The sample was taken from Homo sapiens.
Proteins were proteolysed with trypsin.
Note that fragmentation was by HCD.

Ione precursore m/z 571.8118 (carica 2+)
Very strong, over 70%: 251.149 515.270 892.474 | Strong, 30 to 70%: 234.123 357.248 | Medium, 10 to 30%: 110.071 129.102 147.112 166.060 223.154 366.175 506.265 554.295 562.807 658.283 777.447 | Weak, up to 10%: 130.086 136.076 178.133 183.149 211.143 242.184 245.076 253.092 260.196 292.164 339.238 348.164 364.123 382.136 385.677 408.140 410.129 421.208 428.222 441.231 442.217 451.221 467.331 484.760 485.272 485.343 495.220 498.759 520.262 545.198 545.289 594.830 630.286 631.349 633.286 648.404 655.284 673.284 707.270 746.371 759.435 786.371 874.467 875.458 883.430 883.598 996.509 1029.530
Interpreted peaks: {"imm H": 110.07, "y1-H2O": 129.10, "y1-NH3": 130.09, "imm Y": 136.08, "y1": 147.11, "internal PL-CO": 183.15, "internal PL": 211.14, "a2": 223.15, "y2-H2O": 242.18, "internal DE": 245.08, "b2": 251.15, "internal HD": 253.09, "y2": 260.20, "internal YK": 292.16, "y3-H2O": 339.24, "b3-H2O": 348.16, "y3": 357.25, "internal HDE-H2O": 364.12, "b3": 366.18, "internal HDE": 382.14, "internal DEY": 408.14, "internal EYK": 421.21, "b7++": 442.22, "y4-H2O": 467.33, "y4": 485.34, "b4": 495.22, "b8++": 498.76, "y8-H2O++": 506.27, "y8++": 515.27, "internal HDEY": 545.20, "parent-H2O++": 562.81, "a5": 630.29, "y5": 648.40, "b5": 658.28, "y6-H2O": 759.44, "y6": 777.45, "b6": 786.37, "y7-H2O": 874.47, "b7": 883.43, "y7": 892.47, "b8": 996.51, "y8": 1029.53}
Possible sequences:
#1 LHDEYKPLK: confident
Monoisotopic mass: 1141.6132 Da; Precursor error: -3.6 ppm; Matched intensity: 84%; Bond coverage: 8 of 8; Protein match: Zinc finger C4H2 domain-containing protein (ZC4H2, Q9NQZ6); Residues the ladder does not order: none